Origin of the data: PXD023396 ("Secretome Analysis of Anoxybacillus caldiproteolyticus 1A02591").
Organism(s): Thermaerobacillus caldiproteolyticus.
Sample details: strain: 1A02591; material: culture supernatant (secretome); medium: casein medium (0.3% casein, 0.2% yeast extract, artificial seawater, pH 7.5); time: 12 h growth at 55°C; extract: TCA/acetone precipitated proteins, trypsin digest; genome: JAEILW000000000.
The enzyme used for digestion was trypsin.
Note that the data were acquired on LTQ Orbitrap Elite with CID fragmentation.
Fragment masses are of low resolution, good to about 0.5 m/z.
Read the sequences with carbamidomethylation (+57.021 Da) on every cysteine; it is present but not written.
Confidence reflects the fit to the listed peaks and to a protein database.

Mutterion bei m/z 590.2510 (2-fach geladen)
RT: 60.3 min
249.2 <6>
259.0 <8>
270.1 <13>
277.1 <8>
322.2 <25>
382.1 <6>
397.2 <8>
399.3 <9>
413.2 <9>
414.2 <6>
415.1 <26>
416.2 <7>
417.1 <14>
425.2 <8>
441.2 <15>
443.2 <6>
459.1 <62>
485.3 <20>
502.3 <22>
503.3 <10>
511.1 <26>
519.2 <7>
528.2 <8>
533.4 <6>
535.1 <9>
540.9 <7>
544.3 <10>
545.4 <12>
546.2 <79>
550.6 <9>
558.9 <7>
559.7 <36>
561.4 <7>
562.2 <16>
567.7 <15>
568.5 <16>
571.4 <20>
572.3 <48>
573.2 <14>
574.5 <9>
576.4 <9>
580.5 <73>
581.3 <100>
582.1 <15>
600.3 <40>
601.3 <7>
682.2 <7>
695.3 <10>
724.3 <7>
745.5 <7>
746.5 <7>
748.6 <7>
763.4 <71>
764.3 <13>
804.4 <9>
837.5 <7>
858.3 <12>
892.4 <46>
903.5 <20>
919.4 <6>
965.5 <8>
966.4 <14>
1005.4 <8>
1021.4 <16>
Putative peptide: GTEEYDYFR
ID confidence: high
Mods: none
Formula: C53H70N12O19
Monoisotopic mass: 1178.4880 Da
Explained intensity: 38%
Bond coverage: 7 of 8
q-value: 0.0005
Protein's organism: Thermaerobacillus caldiproteolyticus
Measured neutral mass: 1178.487 Da
Order not shown by the fragments: G1-T2
Interpreted peaks: 581.3 (precursor-H2O 2+); 763.4 (y5); 892.4 (y6); 600.3 (y4); 511.1 (y7 2+); 322.2 (y2); 485.3 (y3); 1021.4 (y7); 562.2 (b5-H2O); 417.1 (b4); 764.3 (y5 M+1); 270.1 (b3-H2O); 858.3 (b7); 695.3 (b6); 1005.4 (b8); 601.3 (y4 M+1); 382.1 (y5 2+)